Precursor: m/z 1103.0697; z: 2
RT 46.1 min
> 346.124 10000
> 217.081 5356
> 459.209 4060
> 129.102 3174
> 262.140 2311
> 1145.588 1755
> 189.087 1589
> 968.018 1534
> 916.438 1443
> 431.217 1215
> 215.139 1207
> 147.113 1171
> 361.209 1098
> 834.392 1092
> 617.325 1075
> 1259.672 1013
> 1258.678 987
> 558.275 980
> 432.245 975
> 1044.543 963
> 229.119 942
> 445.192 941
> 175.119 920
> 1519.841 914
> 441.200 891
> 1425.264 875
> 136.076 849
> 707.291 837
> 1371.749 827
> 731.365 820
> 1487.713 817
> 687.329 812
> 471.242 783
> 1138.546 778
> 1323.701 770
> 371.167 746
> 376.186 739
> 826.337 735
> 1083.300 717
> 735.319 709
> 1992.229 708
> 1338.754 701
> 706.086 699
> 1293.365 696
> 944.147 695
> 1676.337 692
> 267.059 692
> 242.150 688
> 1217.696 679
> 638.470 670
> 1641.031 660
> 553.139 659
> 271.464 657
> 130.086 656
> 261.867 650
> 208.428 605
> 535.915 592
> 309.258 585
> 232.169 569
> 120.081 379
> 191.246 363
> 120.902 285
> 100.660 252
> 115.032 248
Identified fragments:
  147.113 y(1) +K
  262.140 y(2) +D
  361.209 y(3) +V
  432.245 y(4) +A
  617.325 y(6) +AN
  731.365 y(7) +N
  916.438 y(9) +NA
  1044.543 y(10) +K
  1145.588 y(11) +T
  1258.678 y(12) +L
  1371.749 y(13) +L
  217.081 b(2) +SE
  346.124 b(3) +E
  459.209 b(4) +I
  558.275 b(5) +V
  687.329 b(6) +E
  834.392 b(7) +F
  129.102 y(1)-18
  130.086 y(1)-17
  441.200 b(4)-18
  189.087 a(2)
  431.217 a(4)
  215.139 internal LT
  229.119 internal VE
  371.167 internal NANA
  376.186 internal VEF
  471.242 internal EEIV
  120.081 imm. F
  1259.672 y(12) 13C
Candidates, best first:
1. SEEIVEFLLTKNANANAVDK, probability 0.99
Calculated mass: 2204.1325 Da | Explained intensity: 67% | Cleavages seen: 16 of 19 | Precursor neutral mass: 2204.125 Da

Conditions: Conditions of this sample: run type: standard. Fragmentation was done with HCD. No biological sample was used; the peptides were synthesised.